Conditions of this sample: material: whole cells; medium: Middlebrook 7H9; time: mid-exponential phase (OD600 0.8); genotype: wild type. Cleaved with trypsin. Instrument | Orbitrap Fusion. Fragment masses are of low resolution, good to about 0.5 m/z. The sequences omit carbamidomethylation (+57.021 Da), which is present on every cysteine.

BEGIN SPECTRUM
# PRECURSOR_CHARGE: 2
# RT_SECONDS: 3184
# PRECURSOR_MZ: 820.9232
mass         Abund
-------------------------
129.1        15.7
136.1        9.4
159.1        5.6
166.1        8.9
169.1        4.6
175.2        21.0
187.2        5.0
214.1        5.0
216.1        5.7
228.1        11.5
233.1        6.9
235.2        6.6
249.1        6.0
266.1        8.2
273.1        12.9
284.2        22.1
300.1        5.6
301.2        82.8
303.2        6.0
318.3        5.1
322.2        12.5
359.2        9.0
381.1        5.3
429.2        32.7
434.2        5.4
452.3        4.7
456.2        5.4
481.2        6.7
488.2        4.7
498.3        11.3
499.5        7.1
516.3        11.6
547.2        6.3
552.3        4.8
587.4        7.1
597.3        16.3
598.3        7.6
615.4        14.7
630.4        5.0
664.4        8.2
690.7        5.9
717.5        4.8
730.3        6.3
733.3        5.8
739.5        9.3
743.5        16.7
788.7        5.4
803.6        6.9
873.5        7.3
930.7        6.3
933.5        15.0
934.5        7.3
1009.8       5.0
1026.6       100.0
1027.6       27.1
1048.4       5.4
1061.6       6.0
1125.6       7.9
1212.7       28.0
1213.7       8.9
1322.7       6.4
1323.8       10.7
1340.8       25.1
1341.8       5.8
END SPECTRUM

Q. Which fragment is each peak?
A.
y1 +R	175.2
y3 +AL	359.2
y6 +AAE	630.4
y7 +L	743.5
y10 +PAD	1026.6
y12 +SV	1212.7
y13 +Q	1340.8
y14^2 +H	739.5
b2 +YH	301.2
b3 +Q	429.2
b4 +S	516.3
b5 +V	615.4
y13-H2O	1322.7
y13-NH3	1323.8
b2-NH3	284.2
b4-H2O	498.3
b5-H2O	597.3
a2	273.1
a5	587.4
y10 isotope	1027.6
y12 isotope	1213.7
y13 isotope	1341.8

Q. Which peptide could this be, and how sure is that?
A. YHQSVPADLAAEALR
Probability: 99%

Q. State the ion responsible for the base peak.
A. The ion at m/z 1026.6 is y10, corresponding to the last 10 residues (PADLAAEALR), charge 1+.

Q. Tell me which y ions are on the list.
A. y1, y3, y6, y7, y10, y12, y13 and y14.

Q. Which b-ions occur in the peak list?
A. b2, b3, b4 and b5.

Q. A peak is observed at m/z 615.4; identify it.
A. m/z 615.4 is identified as b5, representing the first 5 residues (YHQSV), charge 1+.